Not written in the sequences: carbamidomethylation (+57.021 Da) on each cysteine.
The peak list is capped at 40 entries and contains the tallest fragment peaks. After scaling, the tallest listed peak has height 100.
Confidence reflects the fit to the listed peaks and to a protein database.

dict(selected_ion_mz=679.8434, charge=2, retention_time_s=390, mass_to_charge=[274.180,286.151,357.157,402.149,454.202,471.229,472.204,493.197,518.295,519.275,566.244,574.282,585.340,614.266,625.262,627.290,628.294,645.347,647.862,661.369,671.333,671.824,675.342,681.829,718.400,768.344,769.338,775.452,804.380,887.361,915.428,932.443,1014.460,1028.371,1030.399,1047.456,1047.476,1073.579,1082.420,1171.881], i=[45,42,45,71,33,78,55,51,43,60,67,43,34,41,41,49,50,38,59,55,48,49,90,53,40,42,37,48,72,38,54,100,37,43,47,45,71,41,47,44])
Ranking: {"LVVDQESADQVR": "90%"}
Chemical formula: C56H95N17O22; Calculated mass: 1357.6838 Da; Mass error: -8.5 ppm; Intensity explained: 24%; From protein: Dynein, axonemal, heavy chain 6 (Dnah6, E9Q0B6); Protein positions: 2729-2740; Protein's organism: Mus musculus; Measured neutral mass: 1357.672 Da
Fragment matches:
m/z 675.342: y6
m/z 804.380: y7
m/z 932.443: y8
m/z 1047.476: y9
m/z 915.428: y8-NH3
m/z 671.333: precursor-NH3(2+)
m/z 472.204: internal-VDQE

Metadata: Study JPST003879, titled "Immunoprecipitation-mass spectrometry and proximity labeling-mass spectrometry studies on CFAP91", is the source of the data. The sample was sourced from Mus musculus. Recorded for this sample: method: nanoLC-MS/MS, timsTOF Pro. The proteins had been digested by trypsin.